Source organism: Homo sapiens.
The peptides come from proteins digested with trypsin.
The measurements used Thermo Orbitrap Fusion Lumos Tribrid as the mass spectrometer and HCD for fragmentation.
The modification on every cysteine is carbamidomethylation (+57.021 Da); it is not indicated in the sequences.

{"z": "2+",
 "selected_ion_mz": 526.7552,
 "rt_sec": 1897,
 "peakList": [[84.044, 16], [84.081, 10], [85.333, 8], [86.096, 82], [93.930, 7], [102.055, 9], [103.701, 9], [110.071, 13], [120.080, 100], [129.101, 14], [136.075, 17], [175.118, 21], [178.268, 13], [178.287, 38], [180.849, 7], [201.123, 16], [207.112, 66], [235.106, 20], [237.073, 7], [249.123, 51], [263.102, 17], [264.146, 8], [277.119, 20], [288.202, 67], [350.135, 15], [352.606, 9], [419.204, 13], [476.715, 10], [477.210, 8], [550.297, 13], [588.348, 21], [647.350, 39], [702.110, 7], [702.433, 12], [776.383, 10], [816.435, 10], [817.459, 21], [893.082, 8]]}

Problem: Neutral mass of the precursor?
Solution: Computed: 1051.496 Da. Method: (m/z − 1.00728) × 2.

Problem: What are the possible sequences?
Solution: FEEPFDIR
Estimated probability: 0.99

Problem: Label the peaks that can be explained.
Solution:
84.04	immonium E-H2O
86.10	immonium L/I
102.06	immonium E
120.08	immonium F
175.12	y1
235.11	FD-CO internal
249.12	a2
263.10	FD internal
277.12	b2
288.20	y2
550.30	y4
647.35	y5
776.38	y6